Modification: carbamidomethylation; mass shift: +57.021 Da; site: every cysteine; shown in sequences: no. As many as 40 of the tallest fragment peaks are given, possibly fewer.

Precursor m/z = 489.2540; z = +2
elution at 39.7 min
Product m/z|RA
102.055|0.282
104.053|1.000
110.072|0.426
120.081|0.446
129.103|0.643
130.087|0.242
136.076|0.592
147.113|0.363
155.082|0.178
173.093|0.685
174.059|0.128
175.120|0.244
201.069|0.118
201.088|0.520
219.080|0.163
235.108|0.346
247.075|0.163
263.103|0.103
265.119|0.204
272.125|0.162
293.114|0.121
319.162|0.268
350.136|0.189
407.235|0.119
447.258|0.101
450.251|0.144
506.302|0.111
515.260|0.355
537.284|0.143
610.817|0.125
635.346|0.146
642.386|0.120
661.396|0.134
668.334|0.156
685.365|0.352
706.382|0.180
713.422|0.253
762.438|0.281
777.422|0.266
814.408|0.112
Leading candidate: AEAAEVM[Oxidation]IK
P(correct): 0.99
Other contenders: n/a
Mods: oxidation on M7; Formula: C41H72N10O15S; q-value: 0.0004; Organism: Bombyx mori; Order not shown by the fragments: A1-E2, M7-I8
Fragment assignments:
* 102.055 = imm. E
* 104.053 = imm. M
* 129.103 = y1-H2O
* 130.087 = y1-NH3
* 147.113 = y1
* 173.093 = a2
* 201.088 = b2
* 272.125 = b3
* 407.235 = y3
* 506.302 = y4
* 635.346 = y5
* 642.386 = y6-CH4SO
* 706.382 = y6
* 713.422 = y7-CH4SO
* 777.422 = y7

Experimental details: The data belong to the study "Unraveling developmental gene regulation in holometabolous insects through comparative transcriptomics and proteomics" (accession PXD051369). Species of origin: Bombyx mori. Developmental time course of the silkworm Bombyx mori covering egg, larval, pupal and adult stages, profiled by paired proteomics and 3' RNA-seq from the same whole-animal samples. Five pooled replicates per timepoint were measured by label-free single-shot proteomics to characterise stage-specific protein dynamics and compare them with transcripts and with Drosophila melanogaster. Sample details: material: whole animal; time: pupa, day 3 post-pupation; stage: pupa. Digestion of the proteins employed trypsin. The peptide ions were fragmented by HCD; the mass spectrometer was Orbitrap Exploris 480.